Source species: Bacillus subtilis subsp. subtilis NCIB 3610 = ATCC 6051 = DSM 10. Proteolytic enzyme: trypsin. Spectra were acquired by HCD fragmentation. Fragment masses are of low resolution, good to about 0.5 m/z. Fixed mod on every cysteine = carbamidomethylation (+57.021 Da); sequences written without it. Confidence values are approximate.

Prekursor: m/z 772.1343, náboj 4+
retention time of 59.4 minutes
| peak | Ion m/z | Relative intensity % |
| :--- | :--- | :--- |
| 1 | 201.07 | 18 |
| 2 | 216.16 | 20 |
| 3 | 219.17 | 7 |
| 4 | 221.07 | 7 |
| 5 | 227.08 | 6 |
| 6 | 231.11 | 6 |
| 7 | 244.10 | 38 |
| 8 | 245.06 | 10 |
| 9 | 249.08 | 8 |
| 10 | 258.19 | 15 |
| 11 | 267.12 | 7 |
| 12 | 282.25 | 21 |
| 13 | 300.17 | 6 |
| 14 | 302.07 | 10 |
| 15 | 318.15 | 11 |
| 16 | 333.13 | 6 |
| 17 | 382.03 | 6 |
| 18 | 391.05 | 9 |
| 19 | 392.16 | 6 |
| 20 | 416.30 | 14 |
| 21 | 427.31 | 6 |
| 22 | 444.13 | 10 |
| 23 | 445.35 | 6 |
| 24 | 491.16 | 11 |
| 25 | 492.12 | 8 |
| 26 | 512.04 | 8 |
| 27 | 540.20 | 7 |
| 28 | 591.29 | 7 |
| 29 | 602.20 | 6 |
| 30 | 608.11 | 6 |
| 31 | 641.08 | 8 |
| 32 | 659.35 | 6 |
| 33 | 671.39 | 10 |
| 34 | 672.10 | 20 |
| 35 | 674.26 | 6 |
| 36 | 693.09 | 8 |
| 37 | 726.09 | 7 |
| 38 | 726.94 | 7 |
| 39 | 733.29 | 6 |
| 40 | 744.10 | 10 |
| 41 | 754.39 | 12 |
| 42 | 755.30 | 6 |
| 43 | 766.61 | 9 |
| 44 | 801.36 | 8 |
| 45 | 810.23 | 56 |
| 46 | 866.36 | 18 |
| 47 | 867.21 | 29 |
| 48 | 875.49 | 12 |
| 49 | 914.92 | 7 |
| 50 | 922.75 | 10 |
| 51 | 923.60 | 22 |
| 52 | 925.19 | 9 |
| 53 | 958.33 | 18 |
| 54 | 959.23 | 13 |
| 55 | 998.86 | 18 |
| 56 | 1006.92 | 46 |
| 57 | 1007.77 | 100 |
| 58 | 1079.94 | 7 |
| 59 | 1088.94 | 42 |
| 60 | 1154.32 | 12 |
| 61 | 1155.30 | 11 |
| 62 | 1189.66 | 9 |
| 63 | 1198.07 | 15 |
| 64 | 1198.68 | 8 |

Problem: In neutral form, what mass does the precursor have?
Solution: Mass (neutral) 3084.508 Da, computed as (m/z − 1.00728) × 4.

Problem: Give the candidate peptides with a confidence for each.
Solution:
#1 TVGWFTSMYPALISFENHRDELGTSVK | 99%

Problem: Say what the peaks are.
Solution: 201.07 (b2), 258.19 (b3), 333.13 (y3), 416.30 (y4-H2O or a4), 444.13 (b4), 491.16 (y5), 591.29 (b5), 674.26 (b6-H2O), 693.09 (y12++), 733.29 (y7), 766.61 (y13++), 810.23 (y14++), 866.36 (y15++), 922.75 (y16++), 958.33 (y17++), 1006.92 (y18++), 1088.94 (y19++), 1154.32 (y20++), 1198.07 (y21++)

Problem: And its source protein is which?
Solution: Plipastatin synthase subunit C (ppsC, P39847), residues 2375 to 2401.

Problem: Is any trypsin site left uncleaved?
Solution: 1 left uncut: after R19.

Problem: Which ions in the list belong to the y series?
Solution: y3, y5, y7, y12, y13, y14, y15, y16, y17, y18, y19, y20 and y21.

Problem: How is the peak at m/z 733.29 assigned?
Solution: It is y7 at m/z 733.29: the last 7 residues (ELGTSVK), charge 1+.